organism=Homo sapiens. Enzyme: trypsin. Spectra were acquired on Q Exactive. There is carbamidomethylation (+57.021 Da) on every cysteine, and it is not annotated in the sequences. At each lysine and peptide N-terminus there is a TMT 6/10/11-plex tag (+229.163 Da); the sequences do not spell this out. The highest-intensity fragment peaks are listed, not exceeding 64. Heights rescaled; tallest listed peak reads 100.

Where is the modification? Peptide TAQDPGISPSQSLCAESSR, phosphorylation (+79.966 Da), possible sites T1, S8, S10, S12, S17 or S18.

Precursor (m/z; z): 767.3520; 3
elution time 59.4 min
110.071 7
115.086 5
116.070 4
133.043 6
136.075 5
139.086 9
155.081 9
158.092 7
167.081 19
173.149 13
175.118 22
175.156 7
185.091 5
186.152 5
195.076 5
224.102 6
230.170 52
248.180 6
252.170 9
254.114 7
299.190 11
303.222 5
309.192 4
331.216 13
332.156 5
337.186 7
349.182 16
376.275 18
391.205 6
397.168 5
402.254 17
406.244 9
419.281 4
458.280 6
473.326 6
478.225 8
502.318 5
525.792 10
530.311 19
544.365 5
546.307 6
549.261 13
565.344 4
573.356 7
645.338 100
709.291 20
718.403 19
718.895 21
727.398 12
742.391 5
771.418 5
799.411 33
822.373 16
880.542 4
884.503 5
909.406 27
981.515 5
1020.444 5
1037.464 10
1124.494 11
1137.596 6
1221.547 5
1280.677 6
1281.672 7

Ion evidence (y_10+ at 1124.494 and y_11+ at 1221.547) fits S8, not S10. The fragment evidence, y_8+ at 909.406, y_9+ at 1037.464 and y_10+ at 1124.494, agrees with S8 but not with S12. The observation of b_3+ at 530.311, b_4+ at 645.338 and b_6+ at 799.411 is consistent with S8 and inconsistent with T1. The modification lies on S8, hence TAQDPGIS(ph)PSQSLCAESSR.

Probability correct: 0.99
Annotation:
133.043 → Imm-C(cam)
155.081 → int PG
158.092 → y_1-NH3+
167.081 → int PS-H2O
175.118 → y_1+
185.091 → int PS
230.170 → cleaved tag
303.222 → a_1+
331.216 → b_1+
332.156 → y_3-NH3+
349.182 → y_3+
402.254 → b_2+
478.225 → y_4+
502.318 → a_3+
530.311 → b_3+
549.261 → y_5+
645.338 → b_4+
709.291 → y_6+
742.391 → b_5+
771.418 → a_6+
799.411 → b_6+
822.373 → y_7+
909.406 → y_8+
981.515 → b_8-H3PO4+
1020.444 → y_9-NH3+
1037.464 → y_9+
1124.494 → y_10+
1221.547 → y_11+